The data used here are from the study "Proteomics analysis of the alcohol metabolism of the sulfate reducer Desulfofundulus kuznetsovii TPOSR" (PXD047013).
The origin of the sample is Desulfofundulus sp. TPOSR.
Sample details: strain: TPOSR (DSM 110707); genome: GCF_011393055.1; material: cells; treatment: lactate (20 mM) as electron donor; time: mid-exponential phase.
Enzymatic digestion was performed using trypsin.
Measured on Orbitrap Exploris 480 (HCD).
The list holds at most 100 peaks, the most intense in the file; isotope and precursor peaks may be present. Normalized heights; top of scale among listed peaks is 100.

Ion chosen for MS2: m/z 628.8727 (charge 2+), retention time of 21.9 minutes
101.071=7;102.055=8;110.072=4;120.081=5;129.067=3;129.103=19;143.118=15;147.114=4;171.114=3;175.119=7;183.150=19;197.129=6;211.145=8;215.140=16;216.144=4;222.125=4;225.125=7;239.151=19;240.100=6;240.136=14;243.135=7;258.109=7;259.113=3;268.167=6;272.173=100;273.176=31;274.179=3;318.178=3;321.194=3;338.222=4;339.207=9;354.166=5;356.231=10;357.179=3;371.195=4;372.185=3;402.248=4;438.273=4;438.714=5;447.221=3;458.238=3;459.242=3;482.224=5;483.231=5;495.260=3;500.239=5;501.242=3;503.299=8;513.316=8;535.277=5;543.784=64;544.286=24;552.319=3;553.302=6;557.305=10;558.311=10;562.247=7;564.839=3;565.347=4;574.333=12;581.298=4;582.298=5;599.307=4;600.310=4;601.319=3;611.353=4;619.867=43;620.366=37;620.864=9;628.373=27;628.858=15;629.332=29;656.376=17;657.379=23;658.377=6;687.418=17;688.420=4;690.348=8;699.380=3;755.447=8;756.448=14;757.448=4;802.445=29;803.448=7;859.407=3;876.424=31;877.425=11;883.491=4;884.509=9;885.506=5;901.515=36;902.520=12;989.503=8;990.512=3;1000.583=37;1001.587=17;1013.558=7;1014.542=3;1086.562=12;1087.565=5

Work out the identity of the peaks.
101.07 (a1+), 175.12 (y1+), 239.15 (b2-H2O+), 240.14 (b2-NH3+), 338.22 (b3-H2O+), 339.21 (b3-NH3+), 356.23 (b3+), 402.25 (y4+), 438.27 (b4-NH3+), 503.30 (y5+), 552.32 (b5-H2O+), 553.30 (b5-NH3+), 557.31 (y6-NH3+), 564.84 (y11++), 574.33 (y6+), 619.87 (precursor-H2O++), 620.37 (precursor-H2O++ isotope), 620.86 (precursor-H2O++ 2nd isotope), 687.42 (y7+), 688.42 (y7+ isotope), 802.45 (y8+), 803.45 (y8+ isotope), 901.52 (y9+), 902.52 (y9+ isotope), 1000.58 (y10+), 1001.59 (y10+ isotope)

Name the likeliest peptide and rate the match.
1. QKVVDLATGLGR, 99%

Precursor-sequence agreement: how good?
Referenced to the computed m/z of 628.8697, the error is +4.8 ppm.

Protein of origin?
DNA polymerase III subunit delta' (SAMN02745219_02107, A0A1M6HUX1, Desulfofundulus thermosubterraneus), residues 216 to 227.

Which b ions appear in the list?
b3.